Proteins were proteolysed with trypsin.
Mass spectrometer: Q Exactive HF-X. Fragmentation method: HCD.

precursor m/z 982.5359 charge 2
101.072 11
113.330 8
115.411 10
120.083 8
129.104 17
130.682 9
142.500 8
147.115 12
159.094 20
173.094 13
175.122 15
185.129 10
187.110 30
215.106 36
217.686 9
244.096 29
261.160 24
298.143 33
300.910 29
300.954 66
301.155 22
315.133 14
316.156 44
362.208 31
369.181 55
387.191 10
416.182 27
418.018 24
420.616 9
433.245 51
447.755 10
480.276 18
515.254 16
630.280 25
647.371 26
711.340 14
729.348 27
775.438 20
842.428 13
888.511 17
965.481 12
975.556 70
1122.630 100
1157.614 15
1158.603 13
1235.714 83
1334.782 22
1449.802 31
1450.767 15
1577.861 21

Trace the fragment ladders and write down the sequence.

For the precursor at m/z 982.5359 in charge state 2+, the neutral mass is 1963.057 Da.

Reading the y ions from the C-terminus, with water plus a proton (19.018) as the start:
y1 147.115: +128.097 = K
y2 261.160: +114.045 = N
y3 362.208: +101.048 = T
y4 433.245: +71.037 = A
y6 647.371: +214.126 = perhaps L/I + T (order unknown)
y7 775.438: +128.067 = Q
y8 888.511: +113.073 = L/I
y9 975.556: +87.045 = S
y10 1122.630: +147.074 = F
y11 1235.714: +113.084 = L/I
y12 1334.782: +99.068 = V
y13 1449.802: +115.020 = D
y14 1577.861: +128.059 = Q
Taking the last y ion from MH+ leaves 386.20 = an unassigned stretch

b series | from N-terminus | start H+ (1.007):
b2 215.106: +214.099 = perhaps D + V (order unknown)
b3 316.156: +101.050 = T
b4 387.191: +71.035 = A
b5 515.254: +128.063 = Q
b6 630.280: +115.026 = D
b7 729.348: +99.068 = V
b8 842.428: +113.080 = L/I

The steps fix <214.099>TAQDVLFSLQ<214.126>ATNK, where a mass stands for residues that they leave open. Mass does not tell L from I, so L stands for either.

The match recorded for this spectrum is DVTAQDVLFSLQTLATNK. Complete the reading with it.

214.099 Da is DV, whose residues add up to 214.095.
214.126 Da is TL, whose residues add up to 214.132.
Its calculated mass is 1963.026 Da, and the precursor gives 1963.057.

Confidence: 99%
Fragment matches:
y(1) 147.115
y(2) 261.160
y(3) 362.208
y(4) 433.245
y(6) 647.371
y(7) 775.438
y(8) 888.511
y(9) 975.556
y(10) 1122.630
y(11) 1235.714
y(12) 1334.782
y(13) 1449.802
y(14) 1577.861
b(2) 215.106
b(3) 316.156
b(4) 387.191
b(5) 515.254
b(6) 630.280
b(7) 729.348
b(8) 842.428
y(1)-18 129.104
b(3)-18 298.143
b(4)-18 369.181
b(7)-18 711.340
a(2) 187.110
internal-TA 173.094
internal-LA 185.129
internal-QD 244.096
internal-TAQ 301.155
internal-AQD 315.133
internal-TAQD 416.182
immonium Q 101.072
immonium F 120.083